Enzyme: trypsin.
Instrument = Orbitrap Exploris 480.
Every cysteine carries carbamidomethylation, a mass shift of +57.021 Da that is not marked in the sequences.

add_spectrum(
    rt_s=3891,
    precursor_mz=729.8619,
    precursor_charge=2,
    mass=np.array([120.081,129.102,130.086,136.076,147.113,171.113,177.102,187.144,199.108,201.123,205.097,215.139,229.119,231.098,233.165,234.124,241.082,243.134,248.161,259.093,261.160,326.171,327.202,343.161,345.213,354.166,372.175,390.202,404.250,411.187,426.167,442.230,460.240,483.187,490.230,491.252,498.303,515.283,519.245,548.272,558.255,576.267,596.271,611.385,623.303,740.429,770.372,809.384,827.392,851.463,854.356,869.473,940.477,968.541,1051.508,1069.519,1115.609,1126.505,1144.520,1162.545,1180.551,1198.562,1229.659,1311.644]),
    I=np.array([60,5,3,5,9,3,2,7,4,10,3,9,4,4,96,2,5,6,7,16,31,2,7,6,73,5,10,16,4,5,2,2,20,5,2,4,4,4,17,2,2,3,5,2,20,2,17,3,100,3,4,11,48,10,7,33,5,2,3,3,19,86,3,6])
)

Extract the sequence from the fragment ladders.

The precursor has m/z 729.8619 and charge 2+, which gives a neutral mass of 1457.709 Da.

y ladder, starting at 19.018 for water plus a proton, read from the C-terminus:
y1 147.113: +128.095 = K
y2 248.161: +101.048 = T
y3 345.213: +97.052 = P
y4 460.240: +115.027 = D
y5 623.303: +163.063 = Y
y6 770.372: +147.069 = F
y7 827.392: +57.020 = G
y8 940.477: +113.085 = L/I
y9 1069.519: +129.042 = E
y10 1198.562: +129.043 = E
y11 1311.644: +113.082 = L/I
MH+ - last y ion: 147.07 = F

The b ions, taken from the N-terminus, build up from a proton (1.007):
b2 261.160: +260.153 = a gap, perhaps F + L/I
b3 390.202: +129.042 = E
b4 519.245: +129.043 = E

The peptide that matches is FIEEIGFYDPTK, with a calculated mass of 1457.708 Da. Note that the steps do not separate L from I.

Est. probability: 0.99
Ion assignments: 827.39 is y7, 233.17 is a2, 1198.56 is y10, 345.21 is y3, 120.08 is Imm-F, 940.48 is y8, 1069.52 is y9, 261.16 is b2, 623.30 is y5, 460.24 is y4, 1180.55 is y10-H2O, 770.37 is y6, 519.25 is b4, 259.09 is int. EE, 390.20 is b3, 372.18 is int. IEE, 215.14 is int. IE-CO, 147.11 is y1, 1051.51 is y9-H2O, 248.16 is y2, 327.20 is y3-H2O, 243.13 is int. IE, 1311.64 is y11, 129.10 is y1-H2O, 241.08 is int. EE-H2O, 136.08 is Imm-Y, 354.17 is int. IEE-H2O, 483.19 is int. GFYD, 199.11 is int. PT, 491.25 is a4, 231.10 is int. EE-CO, 171.11 is int. IG, 205.10 is int. GF, 809.38 is y7-H2O, 130.09 is y1-NH3, 442.23 is y4-H2O, 426.17 is int. FYD, 177.10 is int. GF-CO